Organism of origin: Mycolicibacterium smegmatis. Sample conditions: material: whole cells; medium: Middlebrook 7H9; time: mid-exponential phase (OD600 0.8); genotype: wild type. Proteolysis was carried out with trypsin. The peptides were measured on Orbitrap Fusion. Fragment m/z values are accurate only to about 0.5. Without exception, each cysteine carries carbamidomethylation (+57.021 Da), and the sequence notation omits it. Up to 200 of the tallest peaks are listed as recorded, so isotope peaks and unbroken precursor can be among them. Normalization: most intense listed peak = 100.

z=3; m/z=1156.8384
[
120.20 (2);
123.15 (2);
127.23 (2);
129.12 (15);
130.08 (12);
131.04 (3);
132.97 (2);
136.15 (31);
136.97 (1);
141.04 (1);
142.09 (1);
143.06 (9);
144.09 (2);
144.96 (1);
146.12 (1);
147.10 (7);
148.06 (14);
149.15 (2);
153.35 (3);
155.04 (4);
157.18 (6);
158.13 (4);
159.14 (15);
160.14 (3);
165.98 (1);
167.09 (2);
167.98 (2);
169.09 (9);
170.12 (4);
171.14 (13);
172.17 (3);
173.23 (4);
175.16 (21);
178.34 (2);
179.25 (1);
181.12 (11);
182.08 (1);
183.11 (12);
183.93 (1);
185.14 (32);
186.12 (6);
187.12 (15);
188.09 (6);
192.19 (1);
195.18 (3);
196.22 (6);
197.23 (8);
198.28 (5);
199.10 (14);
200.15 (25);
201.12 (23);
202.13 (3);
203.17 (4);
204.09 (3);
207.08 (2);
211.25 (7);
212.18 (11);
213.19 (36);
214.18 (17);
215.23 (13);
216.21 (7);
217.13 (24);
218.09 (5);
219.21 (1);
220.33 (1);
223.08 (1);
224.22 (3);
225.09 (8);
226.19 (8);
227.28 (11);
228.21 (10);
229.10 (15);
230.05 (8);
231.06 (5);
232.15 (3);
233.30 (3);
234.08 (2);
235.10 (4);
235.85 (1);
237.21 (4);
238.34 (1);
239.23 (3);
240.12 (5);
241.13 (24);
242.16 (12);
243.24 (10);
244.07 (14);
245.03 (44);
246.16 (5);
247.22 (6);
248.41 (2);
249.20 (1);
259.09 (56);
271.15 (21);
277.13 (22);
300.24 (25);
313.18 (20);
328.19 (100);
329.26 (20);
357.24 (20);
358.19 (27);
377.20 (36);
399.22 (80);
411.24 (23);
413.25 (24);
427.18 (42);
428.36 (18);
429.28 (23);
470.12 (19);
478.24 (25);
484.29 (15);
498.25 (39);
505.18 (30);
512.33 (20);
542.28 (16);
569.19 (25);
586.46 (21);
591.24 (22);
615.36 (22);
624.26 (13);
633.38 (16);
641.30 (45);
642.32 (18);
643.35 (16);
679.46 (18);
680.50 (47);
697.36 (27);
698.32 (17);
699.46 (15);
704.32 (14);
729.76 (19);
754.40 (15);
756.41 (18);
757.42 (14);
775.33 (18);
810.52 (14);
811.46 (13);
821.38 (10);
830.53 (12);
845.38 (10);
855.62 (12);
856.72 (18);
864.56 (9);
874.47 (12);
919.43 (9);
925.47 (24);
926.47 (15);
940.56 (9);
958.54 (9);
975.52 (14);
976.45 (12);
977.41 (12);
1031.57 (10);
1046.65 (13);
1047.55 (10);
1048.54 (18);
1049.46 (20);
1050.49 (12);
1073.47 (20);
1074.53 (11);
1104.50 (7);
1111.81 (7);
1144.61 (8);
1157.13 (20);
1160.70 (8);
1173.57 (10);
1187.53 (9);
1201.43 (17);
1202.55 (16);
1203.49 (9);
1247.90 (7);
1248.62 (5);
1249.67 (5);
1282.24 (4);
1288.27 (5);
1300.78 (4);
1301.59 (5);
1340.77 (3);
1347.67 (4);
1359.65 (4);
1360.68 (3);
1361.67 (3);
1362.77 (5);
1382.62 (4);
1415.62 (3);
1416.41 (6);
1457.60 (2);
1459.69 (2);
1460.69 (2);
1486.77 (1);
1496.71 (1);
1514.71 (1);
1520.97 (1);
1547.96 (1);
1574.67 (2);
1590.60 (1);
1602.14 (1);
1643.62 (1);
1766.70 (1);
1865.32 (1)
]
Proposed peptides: {"LVDALEDSDDVQDVYTNM[+15.9949]DIPDDVAAQLDEE": "confident, 99%"}
Molecular formula: C144H222N34O63S
Theoretical neutral mass: 3467.4934 Da
Share of listed intensity explained: 30%
Backbone bonds with an ion: 19 of 30
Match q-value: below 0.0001
From protein: Probable transcriptional regulatory protein MSMEG_2940/MSMEI_2866 (MSMEG_2940, A0QWH1)
Stretches of unproven order: L1-V2, S8-D9, V11-D13, Y15-I20, L28-D29
Fragment assignments:
328.19  b3
399.22  b4
259.09  y2-H2O
641.30  b6
213.19  b2
185.14  a2
136.15  immonium Y
505.18  y4
300.24  a3
277.13  y2
512.33  b5
1073.47  b10
775.33  y7
756.41  b7
642.32  b6 isotope
1201.43  y11
633.38  y5
1202.55  y11 isotope
484.29  a5
148.06  y1
704.32  y6
874.47  y8
830.53  b15-H2O 2+
1074.53  b10 isotope
958.54  b9
1104.50  y10
1347.67  b24 2+
1415.62  b13
195.18  b2-H2O
1514.71  b14